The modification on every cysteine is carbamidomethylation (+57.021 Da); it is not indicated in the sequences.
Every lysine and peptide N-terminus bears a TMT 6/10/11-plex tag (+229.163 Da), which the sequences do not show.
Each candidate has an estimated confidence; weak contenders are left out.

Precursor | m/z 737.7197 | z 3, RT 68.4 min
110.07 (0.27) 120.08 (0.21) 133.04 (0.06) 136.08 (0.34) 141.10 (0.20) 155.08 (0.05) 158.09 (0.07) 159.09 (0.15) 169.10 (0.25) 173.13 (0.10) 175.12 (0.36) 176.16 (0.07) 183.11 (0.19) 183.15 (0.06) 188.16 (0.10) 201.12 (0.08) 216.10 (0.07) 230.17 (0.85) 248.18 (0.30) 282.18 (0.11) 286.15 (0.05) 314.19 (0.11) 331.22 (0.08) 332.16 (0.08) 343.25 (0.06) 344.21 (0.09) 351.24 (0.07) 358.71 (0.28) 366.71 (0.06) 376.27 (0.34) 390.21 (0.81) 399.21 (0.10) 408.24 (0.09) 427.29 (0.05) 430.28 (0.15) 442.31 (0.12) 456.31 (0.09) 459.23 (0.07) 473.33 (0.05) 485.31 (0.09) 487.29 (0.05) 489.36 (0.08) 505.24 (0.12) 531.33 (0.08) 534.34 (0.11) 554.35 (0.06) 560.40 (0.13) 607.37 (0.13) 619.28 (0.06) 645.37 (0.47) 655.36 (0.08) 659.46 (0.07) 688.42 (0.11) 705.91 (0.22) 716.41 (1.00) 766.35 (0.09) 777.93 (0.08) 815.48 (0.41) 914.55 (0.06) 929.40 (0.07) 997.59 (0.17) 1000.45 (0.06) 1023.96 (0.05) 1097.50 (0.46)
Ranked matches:
#1 TVTNAVVTVPAYFNDSQR, firm, 99%
Mods: only the fixed ones; Precursor mass error: -7.3 ppm; Intensity explained: 64%; Cleavages seen: 15 of 17; Source protein: Heat shock cognate 71 kDa protein (Hspa8, P63017); Species: Mus musculus; Measured neutral mass: 2210.137 Da; Order not shown by the fragments: T8-V9, S16-Q17
Marked peaks:
120.08 Imm-F
136.08 Imm-Y
141.10 int PA-CO
158.09 y1-NH3
169.10 int PA
173.13 int VT-CO
175.12 y1
183.11 int VT-H2O
201.12 int VT
216.10 int TN
230.17 intact tag
286.15 y2-NH3
331.22 b1
332.16 int PAY
390.21 y3
430.28 b2
505.24 y4
531.33 b3
619.28 y5
645.37 b4
688.42 a5
716.41 b5
766.35 y6
815.48 b6
914.55 b7
929.40 y7
997.59 b8-H2O
1000.45 y8
1097.50 y9

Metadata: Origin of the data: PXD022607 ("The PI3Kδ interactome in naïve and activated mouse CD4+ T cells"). organism=Mus musculus. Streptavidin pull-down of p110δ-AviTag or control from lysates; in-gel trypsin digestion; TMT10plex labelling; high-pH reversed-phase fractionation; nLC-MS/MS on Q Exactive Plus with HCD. Sample details: material: CD4+ T cell blasts; extract: streptavidin affinity purification; mixed: p110δ-AviTag vs control pull-down, unstimulated vs TCR-stimulated. Protease: trypsin. MS instrument: Q Exactive Plus | fragmentation: HCD.